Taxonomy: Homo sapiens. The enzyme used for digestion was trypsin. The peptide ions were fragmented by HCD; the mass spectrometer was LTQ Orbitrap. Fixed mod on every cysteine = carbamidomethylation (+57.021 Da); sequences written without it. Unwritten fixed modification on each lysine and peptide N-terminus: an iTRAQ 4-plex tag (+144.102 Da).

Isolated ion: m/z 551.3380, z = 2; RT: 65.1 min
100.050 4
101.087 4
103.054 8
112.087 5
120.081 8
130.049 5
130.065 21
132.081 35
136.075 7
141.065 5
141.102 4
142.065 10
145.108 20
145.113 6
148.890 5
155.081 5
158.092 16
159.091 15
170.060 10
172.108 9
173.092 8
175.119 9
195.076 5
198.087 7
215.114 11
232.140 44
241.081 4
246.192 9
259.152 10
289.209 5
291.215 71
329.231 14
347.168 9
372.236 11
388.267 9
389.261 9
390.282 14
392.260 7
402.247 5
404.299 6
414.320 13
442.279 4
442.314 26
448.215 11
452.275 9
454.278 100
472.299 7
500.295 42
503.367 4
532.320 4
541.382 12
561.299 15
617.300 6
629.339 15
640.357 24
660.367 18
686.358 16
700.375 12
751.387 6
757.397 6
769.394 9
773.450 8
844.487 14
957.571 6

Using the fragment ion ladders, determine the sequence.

From precursor m/z 551.3380 and charge 2+, the neutral mass comes to 1100.661 Da.

Stepping through the y ions from the C-terminus, beginning from water plus a proton (19.018):
y1 175.119: +156.101 = R
y2 232.140: +57.021 = G
y3 347.168: +115.028 = D
y4 448.215: +101.047 = T
y5 561.299: +113.084 = L/I
y6 660.367: +99.068 = V
y7 773.450: +113.083 = L/I
y8 844.487: +71.037 = A
Whole peptide (MH+) minus the last y ion: 257.18 = L/I with the terminal +144.10

b ladder (N-terminus first), start = proton (1.007):
b2 329.231: +328.224 = maybe A + L/I, after taking off the terminal +144.10; order not shown
b3 442.314: +113.083 = L/I
b4 541.382: +99.068 = V

The matching peptide is IALVITDGR; 1100.668 Da is its calculated mass. The steps do not tell L from I, so the letters chosen there are not shown by the ladders.

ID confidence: 99%
Identified fragments:
175.12 → y1 +R
232.14 → y2 +G
347.17 → y3 +D
448.22 → y4 +T
561.30 → y5 +I
660.37 → y6 +V
773.45 → y7 +L
844.49 → y8 +A
329.23 → b2 +IA
442.31 → b3 +L
541.38 → b4 +V
158.09 → y1-NH3
215.11 → y2-NH3
414.32 → a3
112.09 → Imm-R-NH3
145.11 → cleaved tag